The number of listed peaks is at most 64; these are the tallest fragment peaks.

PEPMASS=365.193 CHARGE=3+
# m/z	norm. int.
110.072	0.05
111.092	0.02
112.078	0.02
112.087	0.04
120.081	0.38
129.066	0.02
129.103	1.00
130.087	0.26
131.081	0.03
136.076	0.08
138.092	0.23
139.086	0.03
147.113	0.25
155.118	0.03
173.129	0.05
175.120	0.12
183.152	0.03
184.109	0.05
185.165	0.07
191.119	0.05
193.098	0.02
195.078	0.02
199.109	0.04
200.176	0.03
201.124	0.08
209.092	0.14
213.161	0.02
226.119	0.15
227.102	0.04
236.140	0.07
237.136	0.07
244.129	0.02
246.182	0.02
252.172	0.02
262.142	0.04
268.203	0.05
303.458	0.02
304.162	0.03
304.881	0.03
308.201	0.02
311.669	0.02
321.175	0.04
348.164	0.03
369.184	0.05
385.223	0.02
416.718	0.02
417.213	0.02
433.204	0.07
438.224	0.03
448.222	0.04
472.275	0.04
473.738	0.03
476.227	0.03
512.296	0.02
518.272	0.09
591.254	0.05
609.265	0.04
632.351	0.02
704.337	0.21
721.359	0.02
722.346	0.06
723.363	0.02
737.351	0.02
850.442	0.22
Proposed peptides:
1. DKLDRGFDK - firm, 99%
Modifications: none; Molecular formula: C47H76N14O16; Matched intensity: 53%; Backbone bonds with an ion: 5 of 8; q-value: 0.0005; Organism: Bacillus subtilis; Neutral mass: 1092.557 Da
What each peak is:
mz,ion
112.087,imm(R-NH3)
120.081,imm(F)
129.103,y1-H2O
130.087,y1-NH3
147.113,y1
226.119,b2-H2O
227.102,b2-NH3
244.129,b2
262.142,y2
311.669,y5++
369.184,y6++
416.718,b7++
417.213,y7-NH3++
448.222,y4-H2O
476.227,int DRGF
737.351,y6
850.442,y7

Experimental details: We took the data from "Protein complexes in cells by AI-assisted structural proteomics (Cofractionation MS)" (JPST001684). The sample was taken from Bacillus subtilis subsp. subtilis str. 168. Sample conditions: strain: 168. The digestion used trypsin. Data were collected on Q Exactive.